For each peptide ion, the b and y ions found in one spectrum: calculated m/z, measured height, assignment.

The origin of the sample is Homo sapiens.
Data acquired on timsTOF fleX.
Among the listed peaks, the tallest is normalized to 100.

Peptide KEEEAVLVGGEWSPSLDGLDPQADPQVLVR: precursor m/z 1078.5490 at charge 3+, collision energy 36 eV
> 561.817=92 y10++
> 686.336=36 b6
> 711.451=24 y6
> 799.420=76 b7
> 799.888=100 b15++
> 897.515=52 y8
> 1047.037=41 y19++
> 1122.627=44 y10
> 1169.066=59 b22++
> 1204.584=80 b23++
> 1237.654=29 y11
> 1262.098=71 b24++

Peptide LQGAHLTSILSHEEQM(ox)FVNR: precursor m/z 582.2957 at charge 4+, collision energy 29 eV
> 299.171=7 b3
> 341.671=67 y5++
> 388.230=47 y3
> 461.261=53 b9++
> 507.267=27 b5
> 535.299=39 y4
> 603.272=29 y9++
> 620.352=48 b6
> 646.788=34 y10++
> 682.334=29 y5
> 703.330=100 y11++
> 721.399=41 b7
> 758.891=41 b14++
> 759.872=41 y12++
> 803.388=89 y13++
> 808.431=17 b8
> 810.393=24 y6
> 822.921=15 b15++
> 853.912=45 y14++
> 896.438=19 b16++
> 910.454=34 y15++
> 939.435=14 y7
> 1014.502=28 y17++
> 1034.599=46 b10
> 1068.478=47 y8
> 1205.537=24 y9
> 1292.569=7 y10

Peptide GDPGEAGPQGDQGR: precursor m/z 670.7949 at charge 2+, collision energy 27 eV
> 270.108=58 b3
> 360.199=49 y3
> 456.173=38 b5
> 527.210=100 b6
> 532.247=54 y5
> 584.231=77 b7
> 757.359=65 y7
> 809.342=25 b9
> 814.380=69 y8
> 885.417=70 y9
> 981.391=11 b11
> 1014.460=44 y10
> 1071.481=56 y11
> 1168.534=67 y12

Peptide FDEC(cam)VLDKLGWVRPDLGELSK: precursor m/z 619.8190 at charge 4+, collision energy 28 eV
> 347.229=68 y3
> 646.377=82 y6
> 651.244=68 b5
> 856.970=83 y15++
> 913.512=82 y16++
> 1065.520=100 b18++

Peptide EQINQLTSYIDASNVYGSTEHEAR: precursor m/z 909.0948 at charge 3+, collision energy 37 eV
> 258.108=34 b2
> 371.193=77 b3
> 443.704=100 y8++
> 512.258=43 y4
> 525.236=72 y9++
> 613.294=67 b5
> 641.300=26 y5
> 675.308=84 y12++
> 710.826=77 y13++
> 726.378=82 b6
> 742.348=14 y6
> 768.340=60 y14++
> 824.882=75 y15++
> 827.426=23 b7
> 829.380=53 y7
> 886.401=46 y8
> 906.413=85 y16++
> 914.458=42 b8
> 949.929=98 y17++
> 1000.453=96 y18++
> 1049.465=61 y9
> 1056.995=47 y19++
> 1077.521=54 b9
> 1121.025=55 y20++
> 1148.533=51 y10
> 1178.046=33 y21++
> 1190.605=58 b10
> 1234.588=61 y22++
> 1262.576=36 y11
> 1535.672=10 y14
> 1648.756=46 y15